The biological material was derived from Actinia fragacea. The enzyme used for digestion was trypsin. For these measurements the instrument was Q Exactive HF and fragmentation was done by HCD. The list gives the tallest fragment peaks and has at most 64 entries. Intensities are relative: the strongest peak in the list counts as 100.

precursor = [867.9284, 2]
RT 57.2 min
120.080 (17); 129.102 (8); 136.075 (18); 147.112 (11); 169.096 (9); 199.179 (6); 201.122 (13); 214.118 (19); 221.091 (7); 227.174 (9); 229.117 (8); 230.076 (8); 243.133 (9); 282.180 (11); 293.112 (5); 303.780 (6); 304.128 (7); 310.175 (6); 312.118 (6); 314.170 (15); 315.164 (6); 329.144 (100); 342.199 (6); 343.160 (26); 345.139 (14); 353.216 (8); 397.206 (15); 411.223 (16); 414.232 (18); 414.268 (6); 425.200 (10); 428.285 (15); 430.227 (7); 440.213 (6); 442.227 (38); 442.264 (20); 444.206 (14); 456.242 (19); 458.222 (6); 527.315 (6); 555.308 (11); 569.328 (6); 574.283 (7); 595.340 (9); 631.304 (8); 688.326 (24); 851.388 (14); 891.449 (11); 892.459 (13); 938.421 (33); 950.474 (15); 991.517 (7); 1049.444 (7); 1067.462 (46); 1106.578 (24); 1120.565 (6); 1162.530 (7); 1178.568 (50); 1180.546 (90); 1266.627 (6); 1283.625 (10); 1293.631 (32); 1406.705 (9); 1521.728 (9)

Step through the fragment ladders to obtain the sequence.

Precursor: m/z 867.9284; charge: 2+; neutral mass: 1733.842 Da.

With water plus a proton (19.018) as the starting point, the y ladder from the C-terminus reads:
y1 147.112: +128.094 = K
y2 310.175: +163.063 = Y
y3 411.223: +101.048 = T
y4 574.283: +163.060 = Y
y5 631.304: +57.021 = G
y6 688.326: +57.022 = G
y7 851.388: +163.062 = Y
y8 938.421: +87.033 = S
y9 1067.462: +129.041 = E
y10 1180.546: +113.084 = L/I
y11 1293.631: +113.085 = L/I
y12 1406.705: +113.074 = L/I
y13 1521.728: +115.023 = D
Step from the final y ion to the whole peptide (MH+): 213.12 = maybe G + R, or N + V; order not shown

Beginning at a proton (1.007), read the b ions from the N-terminus:
b2 214.118: +213.111 = maybe G + R, or N + V; order not shown
b3 329.144: +115.026 = D
b4 442.227: +113.083 = L/I
b5 555.308: +113.081 = L/I

These steps get as far as [213.111 Da]DLLLESYGGYTYK, leaving the gaps open. Mass does not tell L from I, so L stands for either.

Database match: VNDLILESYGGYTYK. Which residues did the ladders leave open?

213.111: VN, 213.111 by calculation
Its calculated mass is 1733.851 Da, and the precursor gives 1733.842.

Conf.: high
Identified fragments:
| m/z | ion |
|---|---|
| 147.112 | y1 |
| 310.175 | y2 |
| 411.223 | y3 |
| 574.283 | y4 |
| 631.304 | y5 |
| 688.326 | y6 |
| 851.388 | y7 |
| 938.421 | y8 |
| 1067.462 | y9 |
| 1180.546 | y10 |
| 1293.631 | y11 |
| 1406.705 | y12 |
| 1521.728 | y13 |
| 214.118 | b2 |
| 329.144 | b3 |
| 442.227 | b4 |
| 555.308 | b5 |
| 129.102 | y1-H2O |
| 1049.444 | y9-H2O |
| 1162.530 | y10-H2O |
| 312.118 | b3-NH3 |
| 425.200 | b4-NH3 |
| 414.232 | a4 |
| 527.315 | a5 |
| 199.179 | int(LI-CO) |
| 201.122 | int(DL-CO) |
| 221.091 | int(YG) |
| 227.174 | int(LI) |
| 229.117 | int(DL) |
| 230.076 | int(ND) |
| 243.133 | int(LE) |
| 342.199 | int(DLI) |
| 343.160 | int(NDL) |
| 456.242 | int(NDLI) |
| 136.075 | Imm-Y |